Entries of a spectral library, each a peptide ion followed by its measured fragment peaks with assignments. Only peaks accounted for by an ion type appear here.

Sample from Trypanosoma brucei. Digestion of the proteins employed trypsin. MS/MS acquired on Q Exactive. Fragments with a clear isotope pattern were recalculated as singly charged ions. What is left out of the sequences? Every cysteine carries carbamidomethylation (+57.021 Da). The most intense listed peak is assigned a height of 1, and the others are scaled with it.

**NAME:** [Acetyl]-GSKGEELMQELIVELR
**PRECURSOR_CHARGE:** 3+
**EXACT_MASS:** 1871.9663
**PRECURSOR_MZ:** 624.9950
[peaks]
101.072; 0.19 <Q immonium>
102.056; 0.13 <E immonium>
104.053; 0.60 <M immonium>
175.119; 0.30 <y1>
187.072; 0.06 <b2>
258.108; 0.18 <internal QE>
288.203; 0.42 <y2>
297.155; 0.07 <b3-H2O>
417.245; 0.17 <y3>
501.228; 0.10 <b5>
516.317; 0.77 <y4>
629.397; 1.00 <y5>
630.273; 0.13 <b6>
742.478; 0.51 <y6>
743.354; 0.53 <b7>
871.521; 0.46 <y7>
999.585; 0.14 <y8>
Est. probability: 0.99

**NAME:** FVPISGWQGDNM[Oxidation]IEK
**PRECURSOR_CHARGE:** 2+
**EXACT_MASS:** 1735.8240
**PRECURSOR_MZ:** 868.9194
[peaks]
120.081; 0.41 <F immonium>
129.102; 0.05 <y1-H2O>
130.086; 0.04 <y1-NH3>
147.113; 0.10 <y1>
159.092; 0.08 <W immonium>
183.149; 1.00 <internal PI-CO>
201.123; 0.03 <internal IS>
211.144; 0.39 <internal PI>
219.149; 0.42 <a2>
247.144; 0.15 <b2>
258.145; 0.11 <y2-H2O>
276.155; 0.08 <y2>
280.166; 0.04 <internal PIS-H2O>
298.176; 0.23 <internal PIS>
331.140; 0.07 <internal SGW>
344.196; 0.07 <b3>
355.197; 0.08 <internal PISG>
389.241; 0.03 <y3>
536.279; 0.04 <y4>
541.280; 0.07 <internal PISGW>
586.322; 0.06 <y5-CH4SO>
650.319; 0.14 <y5>
669.334; 0.11 <internal PISGWQ>
697.323; 0.07 <y12++>
758.369; 0.17 <y7-CH4SO>
765.345; 0.03 <y6>
822.365; 0.39 <y7>
886.426; 0.08 <y8-CH4SO>
933.400; 0.14 <y8-NH3>
950.424; 0.16 <y8>
1129.529; 0.12 <y10-CH4SO>
1136.507; 0.09 <y9>
1193.525; 0.22 <y10>
1216.561; 0.41 <y11-CH4SO>
1280.558; 0.69 <y11>
1393.633; 0.05 <y12>
1426.696; 0.46 <y13-CH4SO>
1472.682; 0.13 <y13-H2O>
1490.695; 0.92 <y13>
Est. probability: 0.99

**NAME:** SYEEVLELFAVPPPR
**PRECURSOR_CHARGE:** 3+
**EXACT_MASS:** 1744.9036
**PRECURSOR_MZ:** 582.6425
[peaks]
102.056; 0.06 <E immonium>
120.081; 0.60 <F immonium>
136.076; 0.13 <Y immonium>
143.118; 0.02 <internal AV-CO>
171.114; 0.02 <internal AV>
175.120; 0.13 <y1>
191.118; 0.02 <internal FA-CO>
219.112; 0.02 <internal FA>
223.108; 0.23 <a2>
229.118; 0.03 <internal EV>
233.642; 0.19 <y4++>
251.103; 0.04 <b2>
259.092; 0.03 <internal EE>
272.172; 0.03 <y2>
352.200; 0.02 <y3-NH3>
369.225; 0.13 <y3>
449.253; 0.02 <y4-NH3>
466.279; 1.00 <y4>
509.191; 0.03 <b4>
565.344; 0.12 <y5>
590.245; 0.04 <b5-H2O>
636.383; 0.15 <y6>
783.453; 0.04 <y7>
850.384; 0.06 <b7>
Est. probability: 0.99